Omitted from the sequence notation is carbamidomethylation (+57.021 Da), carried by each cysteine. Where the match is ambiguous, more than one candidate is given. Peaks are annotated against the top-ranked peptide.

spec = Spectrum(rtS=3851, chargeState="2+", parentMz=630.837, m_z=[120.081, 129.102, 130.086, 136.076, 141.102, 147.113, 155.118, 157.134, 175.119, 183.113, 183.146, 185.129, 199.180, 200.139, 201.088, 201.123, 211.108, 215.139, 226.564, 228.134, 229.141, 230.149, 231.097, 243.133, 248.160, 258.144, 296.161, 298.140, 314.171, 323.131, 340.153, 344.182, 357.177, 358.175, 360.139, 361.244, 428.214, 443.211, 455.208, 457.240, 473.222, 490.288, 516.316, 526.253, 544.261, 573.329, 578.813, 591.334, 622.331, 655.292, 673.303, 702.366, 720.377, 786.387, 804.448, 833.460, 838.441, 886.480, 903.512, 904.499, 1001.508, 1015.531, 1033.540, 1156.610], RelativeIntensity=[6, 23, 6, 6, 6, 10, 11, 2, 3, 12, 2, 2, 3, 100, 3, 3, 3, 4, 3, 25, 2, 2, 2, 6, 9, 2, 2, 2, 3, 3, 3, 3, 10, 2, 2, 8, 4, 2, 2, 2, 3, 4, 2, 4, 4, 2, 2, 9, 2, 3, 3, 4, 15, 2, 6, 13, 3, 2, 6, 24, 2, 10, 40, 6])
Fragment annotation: {"y(1)-H2O": 129.10, "y(1)-NH3": 130.09, "y(1)": 147.11, "internal-AI-CO": 157.13, "internal-AI": 185.13, "a(2)": 200.14, "internal-EA": 201.09, "b(2)-NH3": 211.11, "internal-LT": 215.14, "b(2)": 228.13, "y(2)-H2O": 230.15, "internal-ET": 231.10, "internal-IE": 243.13, "y(2)": 248.16, "internal-IEA-H2O": 296.16, "internal-IEA": 314.17, "b(3)-NH3": 340.15, "internal-IET": 344.18, "b(3)": 357.18, "internal-ETE": 360.14, "y(3)": 361.24, "b(4)": 428.21, "internal-EAIE": 443.21, "internal-IETE": 473.22, "y(4)": 490.29, "y(5)-H2O": 573.33, "y(5)": 591.33, "y(6)-H2O": 702.37, "y(6)": 720.38, "y(7)": 833.46, "y(8)-H2O": 886.48, "y(8)": 904.50, "y(9)-H2O": 1015.53, "y(9)": 1033.54}
Top candidate: NIEAIETELTK - secure
PTMs: none; Formula: C54H93N13O21; Cleavages seen: 9 of 10; Protein's organism: Fervidobacterium pennivorans

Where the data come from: Derived from Fervidobacterium pennivorans DSM 9078. Conditions of this sample: strain: DSM 9078; genome: CP003260. Enzyme used for proteolysis: trypsin. MS/MS acquired on Orbitrap Exploris 480.